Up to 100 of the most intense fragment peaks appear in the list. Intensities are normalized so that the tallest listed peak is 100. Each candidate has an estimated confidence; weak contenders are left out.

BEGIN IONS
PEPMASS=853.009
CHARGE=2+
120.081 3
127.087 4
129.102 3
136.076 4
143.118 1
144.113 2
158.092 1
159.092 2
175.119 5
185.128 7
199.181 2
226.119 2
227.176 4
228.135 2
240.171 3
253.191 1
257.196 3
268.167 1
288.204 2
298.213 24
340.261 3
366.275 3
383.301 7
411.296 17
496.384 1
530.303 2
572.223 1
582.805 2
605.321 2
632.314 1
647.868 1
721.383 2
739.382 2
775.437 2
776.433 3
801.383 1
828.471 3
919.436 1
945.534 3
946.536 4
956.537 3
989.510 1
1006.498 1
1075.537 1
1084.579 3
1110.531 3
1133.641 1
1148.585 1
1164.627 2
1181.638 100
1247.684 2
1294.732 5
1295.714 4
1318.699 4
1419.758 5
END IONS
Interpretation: IALLLPQQGQLANVAR
Estimated confidence: near certain
Modifications: none; Calculated mass: 1704.0046 Da; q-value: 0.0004; Measured neutral mass: 1704.003 Da
Peak assignments: 158.092 = y(1)-NH3, 175.119 = y(1), 185.128 = b(2), 199.181 = int. LL-CO, 226.119 = int. PQ, 227.176 = int. LL, 298.213 = b(3), 340.261 = int. LLL, 383.301 = a(4), 411.296 = b(4), 530.303 = y(5), 582.805 = y(11)-NH3^2+, 647.868 = y(12)^2+, 828.471 = y(8), 956.537 = y(9), 1084.579 = y(10), 1164.627 = y(11)-NH3, 1181.638 = y(11), 1294.732 = y(12)

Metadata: Sample organism: Pseudomonas aeruginosa BWHPSA046. Sample details: strain: PAO1; material: total cell lysate; extract: streptavidin enrichment of desthiobiotin-clicked proteins. Digestion: trypsin. MS instrument: Q Exactive Plus. Note that fragments of known charge are reported as if singly charged.